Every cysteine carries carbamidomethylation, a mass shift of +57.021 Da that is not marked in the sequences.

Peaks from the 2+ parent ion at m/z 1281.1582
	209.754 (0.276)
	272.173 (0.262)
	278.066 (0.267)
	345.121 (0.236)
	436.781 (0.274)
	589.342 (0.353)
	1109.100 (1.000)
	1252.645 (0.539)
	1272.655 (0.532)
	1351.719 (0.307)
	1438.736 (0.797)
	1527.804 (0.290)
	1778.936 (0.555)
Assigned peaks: y2+ at 272.173, b3+ at 345.121, y5+ at 589.342, y21++ at 1109.100, y12+ at 1252.645, parent-NH3++ at 1272.655, y13+ at 1351.719, y14+ at 1438.736, y17+ at 1778.936
Top hit: CPSPPMINLISVGGQHQGVFGLPR
Certainty: 90%
Modified residues: only the fixed ones
Molecular formula: C113H181N33O31S2
Mass error: -0.9 ppm
Intensity explained: 81%
Cleavages seen: 7 of 23
Taxon: Homo sapiens
Neutral mass: 2560.302 Da
Order not shown by the fragments: C1-S3, P4-I7, N8-I10, G13-V19, F20-L22, P23-R24

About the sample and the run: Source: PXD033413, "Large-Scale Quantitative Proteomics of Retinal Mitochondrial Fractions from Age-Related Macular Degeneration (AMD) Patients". Taxon: Homo sapiens. The sample: material: retinal pigment epithelium, organelle-enriched fraction; clinical group: early AMD (Minnesota Grading System stage 2). Digestion: trypsin. The experiment used Orbitrap Fusion Lumos as its mass spectrometer.